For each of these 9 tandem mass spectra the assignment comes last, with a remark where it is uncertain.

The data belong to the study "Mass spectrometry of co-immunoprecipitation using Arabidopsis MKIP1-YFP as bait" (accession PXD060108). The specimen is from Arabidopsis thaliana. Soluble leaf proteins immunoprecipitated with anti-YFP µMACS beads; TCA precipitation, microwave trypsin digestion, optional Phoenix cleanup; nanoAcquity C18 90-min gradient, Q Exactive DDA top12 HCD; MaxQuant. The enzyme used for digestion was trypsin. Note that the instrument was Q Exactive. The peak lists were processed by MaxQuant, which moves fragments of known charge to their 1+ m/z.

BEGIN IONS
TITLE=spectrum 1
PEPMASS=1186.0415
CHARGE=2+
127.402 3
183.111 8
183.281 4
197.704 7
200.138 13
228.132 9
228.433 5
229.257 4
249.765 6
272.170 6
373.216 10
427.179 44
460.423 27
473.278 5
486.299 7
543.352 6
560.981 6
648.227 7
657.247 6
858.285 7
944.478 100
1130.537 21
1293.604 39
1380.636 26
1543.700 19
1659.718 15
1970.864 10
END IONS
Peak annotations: y(2) at 272.170; y(3) at 373.216; y(4) at 486.299; y(8) at 944.478; y(10) at 1130.537; y(11) at 1293.604; y(12) at 1380.636; y(13) at 1543.700; b(2) at 228.132; a(2) at 200.138; int PDVD at 427.179
Candidate: QVSSPDVDYSYGEPTEMLTPR [high, 90%]
Calculated mass: 2370.0686 Da
Intensity explained: 70%
Cleavages seen: 9 of 20
Species: Arabidopsis thaliana

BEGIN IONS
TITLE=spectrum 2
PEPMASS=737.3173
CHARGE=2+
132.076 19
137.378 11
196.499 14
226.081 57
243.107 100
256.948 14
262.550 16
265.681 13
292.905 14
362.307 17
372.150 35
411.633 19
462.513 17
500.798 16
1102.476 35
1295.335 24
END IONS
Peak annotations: y(10) at 1102.476; b(2) at 243.107; b(3) at 372.150; b(2)-NH3 at 226.081
Candidate: NQESSSNNM[Oxidation]TFAK [low, 60%]

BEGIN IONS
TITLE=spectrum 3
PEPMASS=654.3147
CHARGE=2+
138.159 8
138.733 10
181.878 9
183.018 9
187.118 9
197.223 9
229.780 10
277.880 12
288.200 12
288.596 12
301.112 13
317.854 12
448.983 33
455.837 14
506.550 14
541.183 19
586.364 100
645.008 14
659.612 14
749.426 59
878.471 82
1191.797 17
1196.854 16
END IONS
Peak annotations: y(2) at 288.200; y(5) at 586.364; y(6) at 749.426; y(7) at 878.471; b(5)-H2O at 541.183; int DGQ at 301.112
Candidate: EDGQEYAQVLR [high, 90%]
Calculated mass: 1306.6153 Da
Intensity explained: 56%
Cleavages seen: 4 of 10

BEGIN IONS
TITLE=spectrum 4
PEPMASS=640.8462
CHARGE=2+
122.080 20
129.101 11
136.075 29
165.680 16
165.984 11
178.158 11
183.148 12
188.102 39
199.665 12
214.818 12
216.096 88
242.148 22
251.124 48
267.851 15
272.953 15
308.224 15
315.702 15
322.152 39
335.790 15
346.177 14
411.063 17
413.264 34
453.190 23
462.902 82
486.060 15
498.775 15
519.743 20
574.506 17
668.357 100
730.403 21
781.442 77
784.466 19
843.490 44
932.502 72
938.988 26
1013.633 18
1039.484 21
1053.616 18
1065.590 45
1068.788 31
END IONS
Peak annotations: y(6) at 668.357; y(7) at 781.442; y(10) at 1065.590; b(2) at 216.096; y(1)-H2O at 129.101; a(2) at 188.102; immonium Y at 136.075
Candidate: NTGNLLYSVATK [high, 90%]
Calculated mass: 1279.6772 Da
Intensity explained: 33%
Cleavages seen: 3 of 11

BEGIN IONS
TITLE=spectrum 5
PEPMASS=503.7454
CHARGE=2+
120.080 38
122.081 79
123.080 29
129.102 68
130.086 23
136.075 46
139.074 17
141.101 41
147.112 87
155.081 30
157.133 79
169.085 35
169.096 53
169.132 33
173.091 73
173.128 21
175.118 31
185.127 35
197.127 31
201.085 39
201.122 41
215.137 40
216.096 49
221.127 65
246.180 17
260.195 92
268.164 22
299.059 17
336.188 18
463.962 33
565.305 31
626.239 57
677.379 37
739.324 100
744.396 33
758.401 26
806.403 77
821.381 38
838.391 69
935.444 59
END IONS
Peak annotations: y(1) at 147.112; y(2) at 246.180; y(7) at 806.403; y(8) at 935.444; b(2) at 201.085; y(1)-H2O at 129.102; y(1)-NH3 at 130.086; y(4)-NH3++ at 215.137; a(2) at 173.091
Candidate: AENMDSIVK [very high, 98%]
Calculated mass: 1005.4801 Da
Intensity explained: 27%
Cleavages seen: 4 of 8

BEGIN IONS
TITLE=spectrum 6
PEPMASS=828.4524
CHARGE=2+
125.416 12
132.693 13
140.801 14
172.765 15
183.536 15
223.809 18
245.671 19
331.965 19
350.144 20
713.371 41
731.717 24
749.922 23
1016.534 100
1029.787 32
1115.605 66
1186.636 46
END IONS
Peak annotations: y(9) at 1016.534; y(10) at 1115.605; y(11) at 1186.636; y(13)-H2O++ at 713.371
Candidate: LVQEAVDTLLDNGIR [low, 60%]

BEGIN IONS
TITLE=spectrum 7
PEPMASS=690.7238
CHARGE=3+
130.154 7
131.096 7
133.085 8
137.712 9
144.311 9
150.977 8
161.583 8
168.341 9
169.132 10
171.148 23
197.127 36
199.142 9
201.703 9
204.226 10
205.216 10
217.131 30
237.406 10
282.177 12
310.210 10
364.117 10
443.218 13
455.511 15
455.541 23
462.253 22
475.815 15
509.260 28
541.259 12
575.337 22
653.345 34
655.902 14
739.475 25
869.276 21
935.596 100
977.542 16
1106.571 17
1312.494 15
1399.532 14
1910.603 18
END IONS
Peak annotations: y(4) at 462.253; y(5) at 575.337; y(9) at 977.542; b(2) at 199.142; a(2) at 171.148
Candidate: VVPVLIDDIETSTLLSVEK [low, 60%]

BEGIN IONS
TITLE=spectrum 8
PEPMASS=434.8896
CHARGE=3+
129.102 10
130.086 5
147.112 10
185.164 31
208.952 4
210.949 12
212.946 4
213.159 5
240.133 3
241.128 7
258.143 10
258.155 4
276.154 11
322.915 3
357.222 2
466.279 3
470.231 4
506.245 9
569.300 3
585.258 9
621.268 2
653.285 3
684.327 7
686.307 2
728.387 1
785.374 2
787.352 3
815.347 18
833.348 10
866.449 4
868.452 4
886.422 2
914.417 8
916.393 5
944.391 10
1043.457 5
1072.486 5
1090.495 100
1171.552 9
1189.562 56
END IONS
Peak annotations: y(1) at 147.112; y(2) at 276.154; y(4) at 506.245; y(5) at 621.268; y(7) at 833.348; y(9) at 1090.495; y(10) at 1189.562; b(2) at 213.159; y(1)-H2O at 129.102; y(1)-NH3 at 130.086; y(2)-H2O at 258.143; y(9)-H2O at 1072.486; y(10)-H2O at 1171.552; a(2) at 185.164; int TR at 258.155; int VTR at 357.222; int TRPD at 470.231
Candidate: LVTRPDDTEEK [very high, 99%]
Calculated mass: 1301.6463 Da
Intensity explained: 70%
Cleavages seen: 7 of 10

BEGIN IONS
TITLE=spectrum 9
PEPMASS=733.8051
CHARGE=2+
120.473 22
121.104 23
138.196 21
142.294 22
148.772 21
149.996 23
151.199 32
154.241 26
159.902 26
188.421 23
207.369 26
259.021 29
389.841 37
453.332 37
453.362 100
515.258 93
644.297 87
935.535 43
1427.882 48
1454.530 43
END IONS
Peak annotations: y(5) at 515.258; y(6) at 644.297
Candidate: [Acetyl]-ASSNEYEEGPGER [low, 60%]